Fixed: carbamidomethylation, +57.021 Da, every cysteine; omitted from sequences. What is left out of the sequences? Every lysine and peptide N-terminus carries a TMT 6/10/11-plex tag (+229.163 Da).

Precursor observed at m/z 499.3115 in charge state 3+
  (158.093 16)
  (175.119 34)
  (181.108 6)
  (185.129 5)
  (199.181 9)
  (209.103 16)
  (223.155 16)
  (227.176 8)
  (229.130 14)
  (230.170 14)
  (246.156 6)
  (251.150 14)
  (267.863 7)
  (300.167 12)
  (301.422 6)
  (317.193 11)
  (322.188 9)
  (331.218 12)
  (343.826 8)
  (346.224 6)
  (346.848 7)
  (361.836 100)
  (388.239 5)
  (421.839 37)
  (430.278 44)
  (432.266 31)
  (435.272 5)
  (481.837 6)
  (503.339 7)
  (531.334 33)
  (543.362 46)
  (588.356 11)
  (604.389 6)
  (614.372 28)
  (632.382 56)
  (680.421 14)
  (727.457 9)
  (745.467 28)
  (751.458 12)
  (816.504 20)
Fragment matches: 175.119 = y1+; 246.156 = y2+; 317.193 = y3+; 430.278 = y4+; 543.362 = y5+; 680.421 = y6+; 751.458 = y7+; 331.218 = b1+; 432.266 = b2+; 531.334 = b3+; 632.382 = b4+; 745.467 = b5+; 816.504 = b6+; 158.093 = y1-NH3+; 229.130 = y2-NH3+; 300.167 = y3-NH3+; 614.372 = b4-H2O+; 727.457 = b5-H2O+; 503.339 = a3+; 604.389 = a4+; 181.108 = internal AH-CO; 185.129 = internal LA; 199.181 = internal LL-CO; 209.103 = internal AH; 223.155 = internal HL-CO; 227.176 = internal LL; 251.150 = internal HL; 322.188 = internal LAH; 435.272 = internal LAHL; 230.170 = tag ion
First choice: TTVTLAHLLAAR
Assignment confidence: 99%
Other contenders: n/a
Modified residues: only the fixed ones | Chemical formula: C64[13C]4H119N18[15N]O18 | Monoisotopic mass: 1494.9085 Da | Error: +2.8 ppm | Matched intensity: 74% | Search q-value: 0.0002 | Taxon: Mus musculus | Measured neutral mass: 1494.913 Da | Order not fixed by the main ion series: none

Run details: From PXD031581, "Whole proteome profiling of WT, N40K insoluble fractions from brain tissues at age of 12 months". Source species: Mus musculus. The sample: run type: fraction series; material: hippocampus; time: 12 months of age; extract: RIPA-insoluble fraction (8 M urea, 2% SDS); tmt mix: wild type and N40K transgenic; fraction: 33. Cleavage enzyme: trypsin. The fragmentation method was HCD, and the measurements were made on Q Exactive HF.